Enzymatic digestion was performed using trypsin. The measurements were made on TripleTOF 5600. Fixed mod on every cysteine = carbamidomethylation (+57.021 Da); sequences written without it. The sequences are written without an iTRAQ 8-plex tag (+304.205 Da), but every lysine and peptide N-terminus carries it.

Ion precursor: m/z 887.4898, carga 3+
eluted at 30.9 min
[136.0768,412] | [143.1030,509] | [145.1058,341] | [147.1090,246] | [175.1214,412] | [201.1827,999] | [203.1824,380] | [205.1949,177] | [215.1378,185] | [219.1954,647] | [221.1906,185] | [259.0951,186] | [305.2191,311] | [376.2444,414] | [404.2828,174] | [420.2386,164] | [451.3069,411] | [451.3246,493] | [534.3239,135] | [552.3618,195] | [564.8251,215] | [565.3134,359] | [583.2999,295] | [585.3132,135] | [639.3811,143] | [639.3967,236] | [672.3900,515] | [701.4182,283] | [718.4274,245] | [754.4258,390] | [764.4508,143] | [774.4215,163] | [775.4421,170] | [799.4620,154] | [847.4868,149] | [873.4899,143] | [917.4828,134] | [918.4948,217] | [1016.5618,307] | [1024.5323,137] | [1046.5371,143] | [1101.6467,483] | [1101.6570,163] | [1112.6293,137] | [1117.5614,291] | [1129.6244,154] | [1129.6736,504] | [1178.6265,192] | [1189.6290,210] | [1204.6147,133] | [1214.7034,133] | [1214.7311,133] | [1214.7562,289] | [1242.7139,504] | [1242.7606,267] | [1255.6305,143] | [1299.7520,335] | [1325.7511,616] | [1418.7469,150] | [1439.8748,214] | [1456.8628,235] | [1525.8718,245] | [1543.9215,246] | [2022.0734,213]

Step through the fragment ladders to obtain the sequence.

The precursor's neutral mass is 2659.448 Da, given m/z 887.4898 and charge 3+.

Starting from water plus a proton (19.018), the y series reads from the C-terminus:
y1 451.3246: +432.3068 = K(+304.21)
y2 552.3618: +101.0372 = T
y3 639.3967: +87.0349 = S
y4 754.4258: +115.0291 = D
y5 917.4828: +163.0570 = Y
y6 1046.5371: +129.0543 = E
y7 1117.5614: +71.0243 = A
Last y ion to whole peptide (MH+): 1542.89 = an unread stretch

With a proton (1.007) as the starting point, the b ladder from the N-terminus reads:
b1 376.2444: +375.2371 = A with the terminal +304.21
b3 718.4274: +342.1830 = a gap consistent with R + W
b ion 1016.5618: +298.1344 = an unread stretch
b ion 1242.7139: +226.1521 = tentatively L/I + L/I
b ion 1456.8628: +214.1489 = a gap consistent with L/I + T
b ion 2022.0734: +565.2106 = an unread stretch
MH+ - H2O - last b ion: 620.37 = an unread stretch

Across the two ladders, b 1456.8628 to the complement of y 1117.5614: 87.04 = S

These steps get as far as A[gap 342.1830][gap 298.1344][gap 226.1521][gap 214.1489]SAEYDSTK, leaving the gaps open.

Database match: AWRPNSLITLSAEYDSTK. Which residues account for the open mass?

342.1830 Da is WR, whose residues add up to 342.180.
298.1344 Da is PNS, whose residues add up to 298.128.
226.1521 Da is LI, whose residues add up to 226.168.
214.1489 Da is TL, whose residues add up to 214.132.
Its calculated mass is 2659.443 Da, and the precursor gives 2659.448.

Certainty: 99%
Fragment matches:
ion	m/z
b9-H2O	1325.7511
b9²⁺	672.3900
b8	1242.7139
y1	451.3246
a7	1101.6467
b1	376.2444
imm. Y	136.0768
y4	754.4258
b7²⁺	565.3134
b6	1016.5618
y7	1117.5614
b11-H2O	1525.8718
b3	718.4274
y3	639.3967
b10	1456.8628
b15	2022.0734
y2	552.3618
b7	1129.6244
b12-NH3²⁺	799.4620
y10	1418.7469
y6	1046.5371
b7-NH3	1112.6293
a2	534.3239
y5	917.4828
y8	1204.6147
a8	1214.7311